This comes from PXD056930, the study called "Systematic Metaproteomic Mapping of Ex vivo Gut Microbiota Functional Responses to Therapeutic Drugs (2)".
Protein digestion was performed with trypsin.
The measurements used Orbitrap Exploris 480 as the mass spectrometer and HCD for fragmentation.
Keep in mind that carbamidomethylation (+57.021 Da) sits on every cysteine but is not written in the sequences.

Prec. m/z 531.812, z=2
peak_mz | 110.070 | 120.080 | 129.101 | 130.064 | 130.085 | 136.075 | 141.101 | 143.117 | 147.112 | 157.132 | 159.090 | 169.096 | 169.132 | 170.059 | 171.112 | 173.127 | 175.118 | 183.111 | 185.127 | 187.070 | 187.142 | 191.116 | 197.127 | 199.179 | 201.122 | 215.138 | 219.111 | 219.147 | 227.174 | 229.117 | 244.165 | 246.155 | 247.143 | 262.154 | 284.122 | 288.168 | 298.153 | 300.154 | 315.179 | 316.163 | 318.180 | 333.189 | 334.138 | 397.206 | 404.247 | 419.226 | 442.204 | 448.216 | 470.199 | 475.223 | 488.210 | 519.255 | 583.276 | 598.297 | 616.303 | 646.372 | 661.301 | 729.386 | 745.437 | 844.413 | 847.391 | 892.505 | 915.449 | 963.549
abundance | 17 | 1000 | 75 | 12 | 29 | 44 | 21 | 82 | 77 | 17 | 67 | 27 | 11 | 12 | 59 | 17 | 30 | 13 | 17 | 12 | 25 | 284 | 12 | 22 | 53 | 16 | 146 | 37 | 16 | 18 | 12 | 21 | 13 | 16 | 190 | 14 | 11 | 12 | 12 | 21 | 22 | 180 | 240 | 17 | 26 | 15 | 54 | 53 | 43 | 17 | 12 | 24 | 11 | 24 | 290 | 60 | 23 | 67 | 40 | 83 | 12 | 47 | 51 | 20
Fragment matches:
y1 +K	147.112
y4 +SGI	404.247
y6 +LE	646.372
y7 +V	745.437
y8 +F	892.505
y9 +A	963.549
b2 +VA	171.112
b3 +F	318.180
y1-H2O	129.101
y1-NH3	130.085
y6-NH3^2+	315.179
a2	143.117
imm F	120.080
Best match: VAFVLESGIK 99%
Molecular formula: C50H83N11O14
Theoretical neutral mass: 1061.6121 Da
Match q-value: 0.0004
Order not shown by the fragments: L5-E6, S7-I9